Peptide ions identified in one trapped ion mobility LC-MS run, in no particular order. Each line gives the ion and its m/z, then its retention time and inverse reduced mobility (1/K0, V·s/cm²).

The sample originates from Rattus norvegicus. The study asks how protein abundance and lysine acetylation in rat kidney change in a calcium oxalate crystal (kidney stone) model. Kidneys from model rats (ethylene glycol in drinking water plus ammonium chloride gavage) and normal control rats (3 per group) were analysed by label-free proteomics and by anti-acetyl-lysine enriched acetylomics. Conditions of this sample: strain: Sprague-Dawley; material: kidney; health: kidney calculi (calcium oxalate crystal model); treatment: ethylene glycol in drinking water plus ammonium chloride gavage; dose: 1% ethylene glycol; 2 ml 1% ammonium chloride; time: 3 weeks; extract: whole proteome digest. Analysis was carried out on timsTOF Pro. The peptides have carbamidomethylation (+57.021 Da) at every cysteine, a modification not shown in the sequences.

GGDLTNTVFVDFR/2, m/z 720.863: 68.3 min, 1/K0 1.013
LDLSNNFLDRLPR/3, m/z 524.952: 73.9 min, 1/K0 0.847
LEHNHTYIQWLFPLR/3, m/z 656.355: 73.6 min, 1/K0 0.871
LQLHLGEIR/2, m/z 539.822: 35.3 min, 1/K0 0.918
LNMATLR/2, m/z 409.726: 28.7 min, 1/K0 0.795
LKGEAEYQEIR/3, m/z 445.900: 15.6 min, 1/K0 0.782
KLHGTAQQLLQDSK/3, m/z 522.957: 16.2 min, 1/K0 0.796
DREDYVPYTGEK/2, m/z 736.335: 22.6 min, 1/K0 1.029
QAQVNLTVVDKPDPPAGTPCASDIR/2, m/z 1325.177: 46.7 min, 1/K0 1.360
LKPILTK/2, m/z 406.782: 16.1 min, 1/K0 0.783
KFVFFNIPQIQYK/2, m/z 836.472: 76.8 min, 1/K0 1.143
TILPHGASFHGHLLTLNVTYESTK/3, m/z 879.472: 54.3 min, 1/K0 1.056
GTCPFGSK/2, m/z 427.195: 12.0 min, 1/K0 0.774
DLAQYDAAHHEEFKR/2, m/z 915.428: 17.2 min, 1/K0 1.155
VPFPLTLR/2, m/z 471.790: 64.9 min, 1/K0 0.846
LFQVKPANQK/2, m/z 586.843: 54.1 min, 1/K0 0.931
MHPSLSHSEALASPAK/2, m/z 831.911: 16.7 min, 1/K0 1.072
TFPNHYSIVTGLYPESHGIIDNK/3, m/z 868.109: 59.2 min, 1/K0 1.104
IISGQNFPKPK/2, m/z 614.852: 21.0 min, 1/K0 0.997
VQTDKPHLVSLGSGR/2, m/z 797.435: 20.4 min, 1/K0 1.058
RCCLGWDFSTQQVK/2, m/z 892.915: 46.0 min, 1/K0 1.130
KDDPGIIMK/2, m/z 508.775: 17.9 min, 1/K0 0.857
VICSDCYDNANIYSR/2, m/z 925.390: 33.0 min, 1/K0 1.123
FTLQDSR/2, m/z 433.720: 19.9 min, 1/K0 0.805
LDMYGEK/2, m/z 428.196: 18.1 min, 1/K0 0.784
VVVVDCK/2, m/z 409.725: 12.8 min, 1/K0 0.775
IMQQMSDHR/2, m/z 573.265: 8.6 min, 1/K0 0.940
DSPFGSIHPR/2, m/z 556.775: 28.4 min, 1/K0 0.926
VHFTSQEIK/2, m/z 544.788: 15.2 min, 1/K0 0.908
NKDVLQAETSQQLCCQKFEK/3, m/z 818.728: 30.0 min, 1/K0 0.975
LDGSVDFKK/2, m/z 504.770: 15.2 min, 1/K0 0.881
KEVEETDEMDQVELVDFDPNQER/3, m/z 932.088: 60.0 min, 1/K0 1.017
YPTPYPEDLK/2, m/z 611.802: 39.0 min, 1/K0 0.936
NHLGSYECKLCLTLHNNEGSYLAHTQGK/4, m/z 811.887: 41.5 min, 1/K0 1.026
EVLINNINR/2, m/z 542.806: 30.7 min, 1/K0 0.890
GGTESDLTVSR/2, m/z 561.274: 14.3 min, 1/K0 0.896
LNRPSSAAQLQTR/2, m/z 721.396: 12.2 min, 1/K0 1.011
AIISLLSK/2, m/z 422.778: 53.6 min, 1/K0 0.796
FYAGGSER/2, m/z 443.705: 10.1 min, 1/K0 0.818
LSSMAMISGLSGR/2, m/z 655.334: 56.1 min, 1/K0 0.971
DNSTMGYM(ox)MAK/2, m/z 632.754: 22.7 min, 1/K0 0.946
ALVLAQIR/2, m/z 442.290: 44.9 min, 1/K0 0.844
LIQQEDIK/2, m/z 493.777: 16.4 min, 1/K0 0.883
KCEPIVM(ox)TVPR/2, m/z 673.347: 19.8 min, 1/K0 0.995
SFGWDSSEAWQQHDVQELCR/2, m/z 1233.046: 58.1 min, 1/K0 1.296
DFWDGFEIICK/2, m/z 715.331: 80.4 min, 1/K0 0.997
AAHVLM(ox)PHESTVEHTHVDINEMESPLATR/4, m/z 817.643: 39.4 min, 1/K0 0.992
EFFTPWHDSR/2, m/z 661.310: 47.3 min, 1/K0 0.976
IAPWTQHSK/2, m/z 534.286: 14.5 min, 1/K0 0.911
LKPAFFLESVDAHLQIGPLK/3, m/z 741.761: 78.7 min, 1/K0 0.994
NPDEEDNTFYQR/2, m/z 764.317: 20.8 min, 1/K0 1.019
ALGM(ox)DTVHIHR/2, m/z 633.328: 13.3 min, 1/K0 0.976
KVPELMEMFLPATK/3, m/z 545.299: 78.7 min, 1/K0 0.779
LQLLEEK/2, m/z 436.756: 32.9 min, 1/K0 0.816
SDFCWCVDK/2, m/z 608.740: 43.0 min, 1/K0 0.896
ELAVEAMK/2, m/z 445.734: 26.8 min, 1/K0 0.834